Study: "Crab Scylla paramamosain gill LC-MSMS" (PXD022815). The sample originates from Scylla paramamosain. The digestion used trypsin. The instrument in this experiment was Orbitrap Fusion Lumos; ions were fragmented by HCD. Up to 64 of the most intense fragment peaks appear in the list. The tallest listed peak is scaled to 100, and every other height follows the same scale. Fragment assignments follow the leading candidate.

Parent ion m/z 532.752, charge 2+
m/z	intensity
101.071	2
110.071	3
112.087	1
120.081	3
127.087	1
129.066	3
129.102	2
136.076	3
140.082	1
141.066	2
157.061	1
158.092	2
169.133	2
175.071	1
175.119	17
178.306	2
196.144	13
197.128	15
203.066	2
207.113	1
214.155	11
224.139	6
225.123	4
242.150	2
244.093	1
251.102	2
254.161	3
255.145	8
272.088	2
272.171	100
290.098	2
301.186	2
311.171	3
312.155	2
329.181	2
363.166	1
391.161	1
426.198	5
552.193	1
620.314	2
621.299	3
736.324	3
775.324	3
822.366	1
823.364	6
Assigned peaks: y1 +R 175.119 | y2 +P 272.171 | y5 +SFD 621.299 | y6 +N[+0.9840] 736.324 | y7 +S 823.364 | b2 +QL 242.150 | b3 +S 329.181 | y1-NH3 158.092 | y2-H2O 254.161 | y2-NH3 255.145 | b2-H2O 224.139 | b2-NH3 225.123 | b3-H2O 311.171 | b3-NH3 312.155 | b4-H2O 426.198 | b7-H2O 775.324 | a1 101.071 | a2 214.155 | a3 301.186 | internal-SN[+0.9840]-CO 175.071 | internal-SN[+0.9840] 203.066 | internal-SN[+0.9840]S-H2O 272.088 | internal-SN[+0.9840]S 290.098 | Imm-R-NH3 112.087 | Imm-F 120.081
ID: QLSN[+0.9840]SFDPR
Assignment confidence: 99%
Modifications: deamidation on N4
Elemental formula: C45H69N13O17
Calculated monoisotopic mass: 1063.4934 Da
Share of listed intensity explained: 76%
Backbone bonds with an ion: 5 of 8
Residues the ladder does not order: Q1-L2, S5-D7